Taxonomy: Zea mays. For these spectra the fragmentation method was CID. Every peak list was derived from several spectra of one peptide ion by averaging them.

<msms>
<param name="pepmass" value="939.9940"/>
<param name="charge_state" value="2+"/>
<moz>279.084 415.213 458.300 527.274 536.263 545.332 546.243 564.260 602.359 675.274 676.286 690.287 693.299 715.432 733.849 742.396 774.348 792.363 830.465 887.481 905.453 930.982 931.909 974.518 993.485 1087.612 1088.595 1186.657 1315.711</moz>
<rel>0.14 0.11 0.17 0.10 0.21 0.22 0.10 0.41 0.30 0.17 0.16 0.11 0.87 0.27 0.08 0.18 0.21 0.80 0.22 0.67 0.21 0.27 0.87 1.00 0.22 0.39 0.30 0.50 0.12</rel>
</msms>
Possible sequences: {"YDTALEVLSGDLGSLLGR": "high"}
Mods: none
Chemical formula: C82H135N21O29
Calculated monoisotopic mass: 1877.9735 Da
Bonds covered: 10 of 17
Ions assigned: {"y4": 458.300, "y5": 545.332, "y6": 602.359, "y7": 715.432, "y8": 830.465, "y9": 887.481, "y10": 974.518, "y11": 1087.612, "y12": 1186.657, "y13": 1315.711, "b5": 564.260, "b6": 693.299, "b7": 792.363, "b8": 905.453, "b5-H2O": 546.243, "b6-H2O": 675.274, "b7-H2O": 774.348, "a5": 536.263, "prec-H2O++": 930.982, "int. TALE": 415.213}